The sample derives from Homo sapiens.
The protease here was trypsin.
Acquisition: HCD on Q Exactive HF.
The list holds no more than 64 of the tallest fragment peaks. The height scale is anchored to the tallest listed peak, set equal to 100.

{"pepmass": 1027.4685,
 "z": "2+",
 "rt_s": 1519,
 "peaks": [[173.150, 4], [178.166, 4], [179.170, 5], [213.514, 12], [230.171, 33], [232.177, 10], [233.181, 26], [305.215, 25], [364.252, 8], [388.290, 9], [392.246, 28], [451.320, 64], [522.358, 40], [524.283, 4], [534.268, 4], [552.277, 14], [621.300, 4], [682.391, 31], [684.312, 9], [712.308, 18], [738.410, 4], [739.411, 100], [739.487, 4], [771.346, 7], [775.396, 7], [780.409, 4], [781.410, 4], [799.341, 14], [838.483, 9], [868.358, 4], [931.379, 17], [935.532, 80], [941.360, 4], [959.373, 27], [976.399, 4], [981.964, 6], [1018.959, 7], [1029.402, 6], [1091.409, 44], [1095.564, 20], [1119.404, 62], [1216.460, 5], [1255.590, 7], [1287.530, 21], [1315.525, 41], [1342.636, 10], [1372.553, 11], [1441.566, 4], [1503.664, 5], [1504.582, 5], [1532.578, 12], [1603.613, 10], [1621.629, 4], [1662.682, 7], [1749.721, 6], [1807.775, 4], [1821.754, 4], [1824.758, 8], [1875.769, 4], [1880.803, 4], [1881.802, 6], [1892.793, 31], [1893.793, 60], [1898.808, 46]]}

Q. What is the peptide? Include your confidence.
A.
1. [TMTpro]-SC[Carbamidomethyl]C[Carbamidomethyl]SC[Carbamidomethyl]C[Carbamidomethyl]PVGC[Carbamidomethyl]AK[TMTpro]	99%

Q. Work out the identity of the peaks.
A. y1 at 451.320, y2 at 522.358, y3 at 682.391, y4 at 739.411, y5 at 838.483, y6 at 935.532, y7 at 1095.564, y8 at 1255.590, y9 at 1342.636, y11 at 1662.682, b1 at 392.246, b2 at 552.277, b3 at 712.308, b4 at 799.341, b5 at 959.373, b6 at 1119.404, b7 at 1216.460, b8 at 1315.525, b9 at 1372.553, b10 at 1532.578, b11 at 1603.613, b2-H2O at 534.268, b5-H2O at 941.360, a1 at 364.252, a2 at 524.283, a3 at 684.312, a4 at 771.346, a5 at 931.379, a6 at 1091.409, a8 at 1287.530, a10 at 1504.582, precursor-NH3++ at 1018.959, cleaved tag at 305.215

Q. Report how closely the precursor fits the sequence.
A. Calculated m/z: 1027.4657; error: +2.7 ppm.

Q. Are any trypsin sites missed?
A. None were missed.